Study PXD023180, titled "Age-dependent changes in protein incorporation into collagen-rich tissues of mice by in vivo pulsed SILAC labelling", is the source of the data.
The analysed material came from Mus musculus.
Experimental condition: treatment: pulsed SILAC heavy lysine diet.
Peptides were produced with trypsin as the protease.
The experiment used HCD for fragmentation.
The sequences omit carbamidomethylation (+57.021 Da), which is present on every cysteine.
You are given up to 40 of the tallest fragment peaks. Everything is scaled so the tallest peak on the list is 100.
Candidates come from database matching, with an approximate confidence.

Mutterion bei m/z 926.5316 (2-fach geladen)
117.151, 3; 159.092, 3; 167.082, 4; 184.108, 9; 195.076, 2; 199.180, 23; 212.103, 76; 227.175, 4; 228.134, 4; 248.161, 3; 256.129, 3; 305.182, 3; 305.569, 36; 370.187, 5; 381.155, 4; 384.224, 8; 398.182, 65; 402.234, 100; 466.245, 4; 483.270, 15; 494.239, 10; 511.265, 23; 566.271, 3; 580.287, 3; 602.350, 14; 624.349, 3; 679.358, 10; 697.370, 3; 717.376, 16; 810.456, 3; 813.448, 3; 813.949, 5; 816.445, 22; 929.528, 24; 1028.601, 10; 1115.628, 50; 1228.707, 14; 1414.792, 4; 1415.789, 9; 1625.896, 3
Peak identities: 248.161 [y2]; 305.182 [y3]; 402.234 [y4]; 602.350 [y6]; 717.376 [y7]; 816.445 [y8]; 929.528 [y9]; 1028.601 [y10]; 1115.628 [y11]; 1228.707 [y12]; 1414.792 [y13]; 1625.896 [y15]; 813.448 [y15(2+)]; 227.175 [b2]; 624.349 [b5]; 384.224 [y4-H2O]; 199.180 [a2]; 184.108 [internal PN-CO]; 212.103 [internal PN]; 256.129 [internal PGT]; 398.182 [internal PNW]; 511.265 [internal IPNW]; 697.370 [internal PNWLSV]; 159.092 [Imm-W]; 813.949 [y15(2+)+i]
Ranked matches:
- IIPNWLSVLVDSLPGTK, probability 99%
PTMs: none
Formula: C87H142N20O24
Precursor mass error: -1.0 ppm
Share of listed intensity explained: 81%
Protein's organism: Mus musculus
Observed mass: 1851.049 Da
Stretches of unproven order: P3-N4, S12-L13, T16-K17